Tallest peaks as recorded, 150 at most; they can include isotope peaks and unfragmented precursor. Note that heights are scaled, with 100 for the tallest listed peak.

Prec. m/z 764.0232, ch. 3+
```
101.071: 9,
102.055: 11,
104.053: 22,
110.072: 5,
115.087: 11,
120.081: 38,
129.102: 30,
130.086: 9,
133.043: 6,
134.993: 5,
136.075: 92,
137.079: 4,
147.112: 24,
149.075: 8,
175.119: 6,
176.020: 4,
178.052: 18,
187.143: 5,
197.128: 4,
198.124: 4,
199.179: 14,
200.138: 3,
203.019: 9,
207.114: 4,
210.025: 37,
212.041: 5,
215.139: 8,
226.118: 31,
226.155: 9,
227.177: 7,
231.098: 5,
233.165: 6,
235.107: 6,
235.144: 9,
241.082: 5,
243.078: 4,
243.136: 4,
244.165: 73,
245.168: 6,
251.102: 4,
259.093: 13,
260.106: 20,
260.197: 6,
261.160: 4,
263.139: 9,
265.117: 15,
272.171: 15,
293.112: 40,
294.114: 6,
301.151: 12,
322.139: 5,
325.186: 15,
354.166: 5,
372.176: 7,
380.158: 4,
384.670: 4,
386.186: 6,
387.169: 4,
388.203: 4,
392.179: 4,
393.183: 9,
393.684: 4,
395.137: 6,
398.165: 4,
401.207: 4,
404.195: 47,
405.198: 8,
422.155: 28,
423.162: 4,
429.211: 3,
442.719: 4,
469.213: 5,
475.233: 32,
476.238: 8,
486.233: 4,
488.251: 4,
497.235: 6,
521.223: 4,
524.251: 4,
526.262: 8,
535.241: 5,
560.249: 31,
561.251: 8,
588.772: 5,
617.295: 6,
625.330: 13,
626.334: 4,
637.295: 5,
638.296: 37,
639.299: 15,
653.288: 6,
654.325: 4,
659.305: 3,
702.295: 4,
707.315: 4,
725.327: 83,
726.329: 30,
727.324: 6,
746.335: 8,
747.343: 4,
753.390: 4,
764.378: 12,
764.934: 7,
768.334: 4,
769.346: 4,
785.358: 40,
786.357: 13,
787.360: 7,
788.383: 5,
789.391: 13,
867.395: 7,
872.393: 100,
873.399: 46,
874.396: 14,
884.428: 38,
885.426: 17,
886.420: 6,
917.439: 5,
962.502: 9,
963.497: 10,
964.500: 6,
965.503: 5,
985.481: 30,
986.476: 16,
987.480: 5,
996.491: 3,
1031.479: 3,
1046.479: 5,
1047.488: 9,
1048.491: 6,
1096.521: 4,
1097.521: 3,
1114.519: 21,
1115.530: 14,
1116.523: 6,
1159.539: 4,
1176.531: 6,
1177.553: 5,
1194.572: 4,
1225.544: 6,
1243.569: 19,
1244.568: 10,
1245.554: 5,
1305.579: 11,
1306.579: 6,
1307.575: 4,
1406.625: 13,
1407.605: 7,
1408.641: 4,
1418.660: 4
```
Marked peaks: y7 at 872.393 | immonium Y at 136.075 | y6 at 725.327 | y2 at 244.165 | y3 at 404.195 | y7 isotope at 873.399 | b7 at 785.358 | int(YE) at 293.112 | immonium F at 120.081 | b8 at 884.428 | y5 at 638.296 | y4 at 475.233 | b5 at 560.249 | int(PQ) at 226.118 | y6 isotope at 726.329 | y1-18 at 129.102 | y8 at 985.481 | int(YEE) at 422.155 | y1 at 147.112 | immonium M at 104.053 | y9 at 1114.519 | b2 at 260.106 | y10 at 1243.569 | b8 isotope at 885.426 | y8 isotope at 986.476 | int(YE-28) at 265.117 | y5 isotope at 639.299 | int(PQV) at 325.186 | y9 isotope at 1115.530 | y7 2nd isotope at 874.396 | b7 isotope at 786.357 | int(EE) at 259.093 | y11 at 1406.625 | int(KGD) at 301.151 | b11 at 1305.579 | immonium E at 102.055 | y10 isotope at 1244.568 | y2-18 at 226.155 | int(VY-28) at 235.144 | b7^2 at 393.183 | immonium Q at 101.071 | y1-17 at 130.086 | b9 at 1047.488 | int(VY) at 263.139 | b5 isotope at 561.251 | y4 isotope at 476.238 | y3 isotope at 405.198 | int(PQVYEE) at 746.335 | int(EL-28) at 215.139 | int(EEL) at 372.176 | b7 2nd isotope at 787.360 | b8-17 at 867.395 | b9 isotope at 1048.491 | int(LF-28) at 233.165 | immonium C(cam) at 133.043 | y2 isotope at 245.168 | b11 isotope at 1306.579 | int(FS) at 235.107 | b10 at 1176.531 | y10-18 at 1225.544 | int(PQVYE) at 617.295 | b11^2 at 653.288 | y3-18 at 386.186 | int(YAC(+57.02)) at 395.137 | int(YE) isotope at 294.114 | y8 2nd isotope at 987.480 | int(YEEL) at 535.241 | int(SYA) at 322.139 | y6-18^2 at 354.166 | b10^2 at 588.772 | int(EE-28) at 231.098 | int(EE-18) at 241.082 | int(SY) at 251.102 | b12 at 1418.660 | int(FS-28) at 207.114 | immonium Y isotope at 137.079 | b2-17 at 243.078 | int(LF) at 261.160 | int(PQVY) at 488.251 | int(YEE) isotope at 423.162 | b7^2 isotope at 393.684 | y6-18 at 707.315 | int(VYE) at 392.179 | int(PQVYEE) isotope at 747.343 | b11 2nd isotope at 1307.575 | b9^2 at 524.251 | b7-17^2 at 384.670 | y3-17 at 387.169 | y9-18 at 1096.521 | b7-17 at 768.334 | int(GDPQ) at 398.165 | b3 at 388.203 | int(VYEE) at 521.223 | int(PQ-28) at 198.124 | int(EL) at 243.136 | b8^2 at 442.719 | int(QKGD) at 429.211 | y9-18 isotope at 1097.521
First choice: MQKGDPQVYEELFSYAC(+57.02)PK, probability 99%
Molecular formula: C102H152N24O32S2 | Explained intensity: 80% | Cleavages seen: 15 of 18 | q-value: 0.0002 | From protein: Eukaryotic translation initiation factor 3 subunit L (Eif3l, Q8QZY1) | Protein positions: 401-419 | Residues whose order the peaks leave open: M1-Q2, G4-D5, P6-Q7

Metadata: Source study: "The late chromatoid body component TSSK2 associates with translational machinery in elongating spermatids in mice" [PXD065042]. Source species: Mus musculus. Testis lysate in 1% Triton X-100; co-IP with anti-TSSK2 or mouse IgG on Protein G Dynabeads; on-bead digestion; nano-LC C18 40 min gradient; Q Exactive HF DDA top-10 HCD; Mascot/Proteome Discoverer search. The sample: strain: C57BL/6; material: testis lysate; treatment: anti-TSSK2 immunoprecipitation; extract: co-immunoprecipitation on Protein G beads. The peptides result from digestion with trypsin. Spectra were acquired by HCD fragmentation; the instrument was Q Exactive HF.